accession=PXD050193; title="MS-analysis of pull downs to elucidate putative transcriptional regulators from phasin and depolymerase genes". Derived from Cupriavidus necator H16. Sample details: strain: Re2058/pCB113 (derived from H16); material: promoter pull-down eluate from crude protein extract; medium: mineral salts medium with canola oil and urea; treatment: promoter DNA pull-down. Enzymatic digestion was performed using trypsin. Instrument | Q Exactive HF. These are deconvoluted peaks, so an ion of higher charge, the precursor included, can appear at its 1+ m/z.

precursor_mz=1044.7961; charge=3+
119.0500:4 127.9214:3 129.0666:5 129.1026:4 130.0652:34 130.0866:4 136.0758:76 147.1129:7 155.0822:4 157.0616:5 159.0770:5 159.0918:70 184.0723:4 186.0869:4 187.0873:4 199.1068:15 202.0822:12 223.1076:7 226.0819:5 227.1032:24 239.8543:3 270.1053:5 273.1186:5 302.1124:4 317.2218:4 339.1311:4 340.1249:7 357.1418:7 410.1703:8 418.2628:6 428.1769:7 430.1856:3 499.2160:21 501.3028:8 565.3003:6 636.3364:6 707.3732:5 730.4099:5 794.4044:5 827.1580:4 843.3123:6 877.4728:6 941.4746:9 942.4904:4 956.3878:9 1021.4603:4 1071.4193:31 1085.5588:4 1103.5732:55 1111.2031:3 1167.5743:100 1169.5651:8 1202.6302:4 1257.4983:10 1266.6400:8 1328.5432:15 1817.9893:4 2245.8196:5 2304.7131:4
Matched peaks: 147.1129 is y1 +K, 317.2218 is y3 +GL, 418.2628 is y4 +T, 565.3003 is y5 +M(+15.99), 636.3364 is y6 +A, 707.3732 is y7 +A, 794.4044 is y8 +S, 941.4746 is y9 +F, 1167.5743 is y11 +PE, 1266.6400 is y12 +V, 270.1053 is b3 +DPG, 357.1418 is b4 +S, 428.1769 is b5 +A, 499.2160 is b6 +A, 843.3123 is b10, 956.3878 is b11 +L, 1071.4193 is b12 +D, 1257.4983 is b13 +W, 1328.5432 is b14 +A, 129.1026 is y1-H2O, 130.0866 is y1-NH3, 501.3028 is y5-CH4SO, 730.4099 is y8-CH4SO, 877.4728 is y9-CH4SO, 1103.5732 is y11-CH4SO, 339.1311 is b4-H2O, 410.1703 is b5-H2O, 155.0822 is internal PG, 159.0770 is internal SA, 184.0723 is internal NS-H2O, 186.0869 is internal AN, 199.1068 is internal PE-CO, 202.0822 is internal NS, 227.1032 is internal PE, 273.1186 is internal ANS, 302.1124 is internal DW, 136.0758 is imm. Y, 159.0918 is imm. W
Top hit: DPGSAAN(+0.98)GGDLDWANSSSYVPEFSAAM(+15.99)TGLK, probability 95%
Modified residues: deamidation on N7 and oxidation on M27
Precursor error: -0.0 ppm
Matched intensity: 82%
Protein: peptidylprolyl isomerase (H16_A1514, Q0KBH5)